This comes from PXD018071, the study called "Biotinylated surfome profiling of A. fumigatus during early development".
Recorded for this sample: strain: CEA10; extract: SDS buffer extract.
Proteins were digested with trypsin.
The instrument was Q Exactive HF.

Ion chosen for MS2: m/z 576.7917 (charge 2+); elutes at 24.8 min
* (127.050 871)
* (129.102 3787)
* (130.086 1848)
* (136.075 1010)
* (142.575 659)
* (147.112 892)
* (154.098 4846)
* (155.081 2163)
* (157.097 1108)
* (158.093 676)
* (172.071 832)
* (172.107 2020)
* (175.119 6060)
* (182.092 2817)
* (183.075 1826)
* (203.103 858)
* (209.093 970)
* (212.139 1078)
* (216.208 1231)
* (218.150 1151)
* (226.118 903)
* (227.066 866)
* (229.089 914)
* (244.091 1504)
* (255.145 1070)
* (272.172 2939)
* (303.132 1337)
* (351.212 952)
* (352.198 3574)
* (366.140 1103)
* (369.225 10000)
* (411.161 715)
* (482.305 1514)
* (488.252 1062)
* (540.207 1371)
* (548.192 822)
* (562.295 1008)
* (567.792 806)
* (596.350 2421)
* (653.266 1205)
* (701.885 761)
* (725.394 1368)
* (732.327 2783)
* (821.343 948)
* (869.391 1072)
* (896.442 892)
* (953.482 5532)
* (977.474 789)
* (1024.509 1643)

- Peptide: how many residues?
  It has 11 residues.

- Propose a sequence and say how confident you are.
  {"QAGGNENLPPR": "99%"}

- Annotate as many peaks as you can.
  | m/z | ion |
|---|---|
| 175.119 | y1 +R |
| 272.172 | y2 +P |
| 369.225 | y3 +P |
| 482.305 | y4 +L |
| 596.350 | y5 +N |
| 725.394 | y6 +E |
| 953.482 | y9 +GGN |
| 1024.509 | y10 +A |
| 158.093 | y1-NH3 |
| 255.145 | y2-NH3 |
| 351.212 | y3-H2O |
| 352.198 | y3-NH3 |
| 182.092 | b2-H2O |
| 183.075 | b2-NH3 |
| 411.161 | b5-NH3 |
| 540.207 | b6-NH3 |
| 653.266 | b7-H2O |
| 172.107 | a2 |
| 567.792 | precursor-H2O²⁺ |
| 172.071 | int. GN |
| 244.091 | int. NE |